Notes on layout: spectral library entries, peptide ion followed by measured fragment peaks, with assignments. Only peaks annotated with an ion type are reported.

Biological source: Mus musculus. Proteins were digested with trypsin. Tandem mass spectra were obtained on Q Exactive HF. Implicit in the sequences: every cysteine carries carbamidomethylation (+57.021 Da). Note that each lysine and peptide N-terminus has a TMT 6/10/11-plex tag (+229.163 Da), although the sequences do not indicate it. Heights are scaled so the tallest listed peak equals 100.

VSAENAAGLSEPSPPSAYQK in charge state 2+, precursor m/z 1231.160
185.092, int 5 [int. PS]
230.171, int 100 [tag ion]
264.135, int 4 [int. PSP-H2O]
282.145, int 7 [int. PSP]
301.244, int 24 [a1]
329.239, int 31 [b1]
353.182, int 8 [int. PPSA]
376.276, int 37 [y1]
388.276, int 4 [a2]
416.271, int 29 [b2]
459.314, int 12 [a3]
469.298, int 4 [b3-H2O]
486.324, int 4 [y2-H2O]
487.308, int 26 [b3]
504.335, int 28 [y2]
588.358, int 14 [a4]
616.353, int 39 [b4]
667.399, int 26 [y3]
702.399, int 8 [a5]
730.395, int 54 [b5]
738.437, int 13 [y4]
773.438, int 18 [a6]
801.432, int 45 [b6]
825.471, int 8 [y5]
844.474, int 6 [a7]
872.468, int 32 [b7]
912.465, int 5 [b8-NH3]
922.521, int 23 [y6]
929.490, int 46 [b8]
1002.548, int 6 [y7-NH3]
1014.581, int 10 [a9]
1019.574, int 88 [y7]
1025.545, int 4 [b9-NH3]
1042.574, int 22 [b9]
1106.610, int 7 [y8]
1111.600, int 6 [b10-H2O]
1129.607, int 11 [b10]
1203.661, int 25 [y9]
1240.636, int 9 [b11-H2O]
1258.652, int 13 [b11]
1419.725, int 4 [y11]
1442.725, int 4 [b13]
Match probability: 99%

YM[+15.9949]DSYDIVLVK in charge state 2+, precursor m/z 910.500
136.076, int 5 [immonium Y]
230.171, int 100 [tag ion]
328.187, int 3 [int. DIV]
365.239, int 54 [a1]
366.130, int 5 [int. DSY]
376.276, int 50 [y1]
393.234, int 21 [b1]
475.345, int 22 [y2]
476.271, int 6 [b2-CH4SO]
479.214, int 2 [int. SYDI]
481.156, int 3 [int. DSYD]
588.429, int 26 [y3]
591.299, int 32 [b3-CH4SO]
655.296, int 5 [b3]
678.333, int 8 [b4-CH4SO]
687.498, int 10 [y4]
800.581, int 8 [y5]
841.395, int 5 [b5-CH4SO]
878.502, int 13 [precursor-CH4SO^2]
915.608, int 4 [y6]
956.422, int 56 [b6-CH4SO]
1020.421, int 14 [b6]
1069.505, int 21 [b7-CH4SO]
1078.669, int 3 [y7]
1133.506, int 3 [b7]
1165.704, int 4 [y8]
1168.576, int 14 [b8-CH4SO]
1232.573, int 1 [b8]
1281.659, int 7 [b9-CH4SO]
1380.719, int 3 [b10-CH4SO]
Match probability: 99%

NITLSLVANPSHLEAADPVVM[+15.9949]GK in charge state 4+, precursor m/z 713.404
110.072, int 61 [immonium H]
169.134, int 24 [int. PV-CO]
185.092, int 6 [int. PS]
197.129, int 16 [int. PV]
223.155, int 6 [int. HL-CO]
230.171, int 50 [tag ion]
251.150, int 10 [int. HL]
258.671, int 22 [y3-CH4SO^2]
290.670, int 10 [y3^2]
304.141, int 6 [int. PSH-H2O]
308.205, int 10 [y4-CH4SO^2]
322.151, int 7 [int. PSH]
340.205, int 5 [y4^2]
344.213, int 17 [b1]
376.276, int 42 [y1]
429.303, int 7 [a2]
433.298, int 100 [y2]
435.236, int 6 [int. PSHL]
457.298, int 19 [b2]
516.335, int 84 [y3-CH4SO]
558.346, int 24 [b3]
564.277, int 8 [int. PSHLE]
580.334, int 39 [y3]
615.404, int 65 [y4-CH4SO]
635.315, int 6 [int. PSHLEA]
671.430, int 25 [b4]
679.403, int 22 [y4]
729.919, int 13 [b12-H2O^2]
738.924, int 11 [b12^2]
740.452, int 33 [b5-H2O]
758.463, int 45 [b5]
795.466, int 10 [b13^2]
811.526, int 6 [y6-CH4SO]
853.537, int 19 [b6-H2O]
859.988, int 20 [b14^2]
860.489, int 25 [b14^2 M+1]
871.547, int 41 [b6]
895.507, int 10 [b15^2]
896.008, int 14 [b15^2 M+1]
970.616, int 31 [b7]
988.540, int 22 [b17^2]
1041.653, int 26 [b8]
1155.696, int 27 [b9]
1339.782, int 8 [b11]
Match probability: 99%

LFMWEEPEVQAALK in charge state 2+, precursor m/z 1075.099
102.056, int 2 [immonium E]
120.081, int 7 [immonium F]
159.092, int 6 [immonium W]
199.108, int 4 [int. EP-CO]
227.103, int 12 [int. EP]
230.171, int 100 [tag ion]
315.260, int 24 [a1]
326.172, int 7 [int. PEV]
343.255, int 43 [b1]
376.276, int 41 [y1]
454.231, int 4 [int. PEVQ]
462.328, int 11 [a2]
489.362, int 21 [y2]
490.324, int 48 [b2]
525.270, int 3 [int. PEVQA]
560.397, int 20 [y3]
593.369, int 11 [a3]
621.364, int 36 [b3]
631.436, int 15 [y4]
759.498, int 7 [y5]
779.449, int 11 [a4]
807.443, int 14 [b4]
858.562, int 5 [y6]
908.494, int 5 [a5]
936.487, int 20 [b5]
1037.536, int 6 [a6]
1065.531, int 18 [b6]
1084.661, int 16 [y8]
1291.629, int 4 [b8]
1292.625, int 4 [b8 M+1]
Match probability: 99%

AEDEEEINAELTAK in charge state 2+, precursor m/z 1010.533
102.056, int 5 [immonium E]
158.093, int 4 [int. NA-CO]
186.088, int 3 [int. NA]
201.087, int 3 [int. AE]
228.134, int 3 [int. IN]
230.171, int 100 [tag ion]
259.093, int 3 [int. EE]
273.213, int 10 [a1]
301.208, int 12 [b1]
376.276, int 31 [y1]
402.256, int 7 [a2]
430.252, int 11 [b2]
447.314, int 17 [y2]
545.278, int 36 [b3]
548.362, int 14 [y3]
646.328, int 7 [a4]
661.447, int 10 [y4]
674.320, int 11 [b4]
775.368, int 8 [a5]
790.488, int 5 [y5]
803.364, int 17 [b5]
861.526, int 4 [y6]
904.413, int 12 [a6]
932.408, int 31 [b6]
975.570, int 7 [y7]
1002.022, int 2 [precursor-NH3^2]
1017.493, int 3 [a7]
1045.491, int 10 [b7]
1088.651, int 3 [y8]
1159.536, int 9 [b8]
1230.567, int 4 [b9]
1359.619, int 7 [b10]
Match probability: 99%

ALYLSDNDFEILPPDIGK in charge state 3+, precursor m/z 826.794
102.056, int 9 [immonium E]
120.081, int 78 [immonium F]
185.092, int 10 [int. PD-CO]
201.124, int 5 [int. LS]
203.067, int 5 [int. SD]
213.088, int 26 [int. PD]
215.140, int 10 [int. EI-CO]
230.078, int 9 [int. DN]
230.171, int 38 [tag ion]
243.134, int 28 [int. EI]
273.213, int 6 [a1]
277.119, int 11 [int. FE]
301.208, int 22 [b1]
310.140, int 18 [int. PPD]
326.172, int 8 [int. PDI]
345.105, int 7 [int. DND]
376.276, int 20 [y1]
379.735, int 15 [y5^2]
386.297, int 7 [a2]
414.292, int 43 [b2]
428.261, int 39 [y6^2]
432.137, int 15 [int. SDND]
433.298, int 55 [y2]
546.383, int 62 [y3]
549.361, int 11 [a3]
577.356, int 82 [b3]
661.410, int 38 [y4]
690.440, int 71 [b4]
758.463, int 54 [y5]
777.473, int 24 [b5]
855.516, int 100 [y6]
892.500, int 32 [b6]
968.598, int 6 [y7]
1104.546, int 5 [b8-NH3]
1121.571, int 71 [b8]
1268.638, int 9 [b9]
1369.680, int 6 [a10]
1397.681, int 20 [b10]
Match probability: 99%